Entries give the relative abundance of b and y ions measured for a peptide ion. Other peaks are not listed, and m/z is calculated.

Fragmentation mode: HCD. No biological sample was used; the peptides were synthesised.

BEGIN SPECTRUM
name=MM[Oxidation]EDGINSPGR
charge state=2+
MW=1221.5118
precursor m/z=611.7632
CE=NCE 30
         m/e       height   assignment
      944.44          999           y9
      815.40          893           y8
      700.37          679           y7
      643.35          119           y6
      530.27          665           y5
      523.15          129           b4
      416.23          348           y4
      408.13          346           b3
      329.19          458           y3
      279.08          514           b2
      232.14           28           y2
      175.12          271           y1
END SPECTRUM

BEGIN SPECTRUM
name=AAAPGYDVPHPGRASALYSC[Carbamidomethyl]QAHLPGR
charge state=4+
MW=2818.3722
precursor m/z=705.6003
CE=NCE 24
         m/e       height   assignment
     1038.02          117        y19^2
      920.97          117        y17^2
      893.11          154        y25^3
      869.43          999        y24^3
      863.42           76        b25^3
      837.08          344        y23^3
      818.07          135        y22^3
      763.72          248        y21^3
      725.37          263        y20^3
      692.35          808        y19^3
      660.00           46        y18^3
      645.32           47        b13^2
      614.31          196        y17^3
      594.78           36        y10^2
      579.34           67           y5
      531.26           36           b6
      513.25           26         y9^2
      442.28           52           y4
      329.19          144           y3
      325.69           24         y6^2
      311.17           29           b4
      214.12          224           b3
      175.12           54           y1
      143.08          373           b2
END SPECTRUM

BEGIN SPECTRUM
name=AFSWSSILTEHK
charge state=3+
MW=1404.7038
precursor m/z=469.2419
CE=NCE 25
         m/e       height   assignment
     1100.57           18           y9
      914.49          483           y8
      827.46          137           y7
      740.43           72           y6
      667.84          146        y11^2
      627.35          288           y5
      594.31          999        y10^2
      550.79          202         y9^2
      514.26          214           y4
      457.75          121         y8^2
      414.23           14         y7^2
      413.21           36           y3
      370.72           16         y6^2
      314.18           53         y5^2
      306.14           27           b3
      284.17           78           y2
      257.63            6         y4^2
      219.11          251           b2
      207.11           16         y3^2
      147.11           29           y1
END SPECTRUM

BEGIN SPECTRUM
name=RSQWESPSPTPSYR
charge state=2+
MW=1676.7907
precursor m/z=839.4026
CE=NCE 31
         m/e       height   assignment
     1521.70          313          y13
     1503.69          202          b13
     1340.62           95          b12
     1306.61          193          y11
     1156.54          910          b10
     1120.53          174          y10
      991.48          999           y9
      958.44          420           b8
      904.45          498           y8
      774.35          348           b6
      720.37          177           y6
      687.32          879           b5
      522.27          233           y4
      372.20           66           b3
      244.14           78           b2
      175.12          741           y1
END SPECTRUM

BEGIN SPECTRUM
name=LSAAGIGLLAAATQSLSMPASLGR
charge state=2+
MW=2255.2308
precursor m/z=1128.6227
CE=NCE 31
         m/e       height   assignment
     1914.05           32          y20
     1743.94          285          y18
     1686.92           71          y17
     1573.84          359          y16
     1460.75          668          y15
     1389.72          567          y14
     1325.74           16          b15
     1318.68          528          y13
     1247.64          434          y12
     1146.59          189          y11
     1018.53          300          y10
     1009.60           51          b12
      938.57           85          b11
      931.50          141           y9
      867.53           85          b10
      818.42          352           y8
      796.49           82           b9
      731.39          266           y7
      683.41          250           b8
      600.35          999           y6
      570.32          199           b7
      513.30           97           b6
      503.29           29           y5
      432.26          131           y4
      400.22          234           b5
      345.22           76           y3
      343.20           37           b4
      272.16           40           b3
      232.14          175           y2
      201.12           13           b2
      175.12           56           y1
END SPECTRUM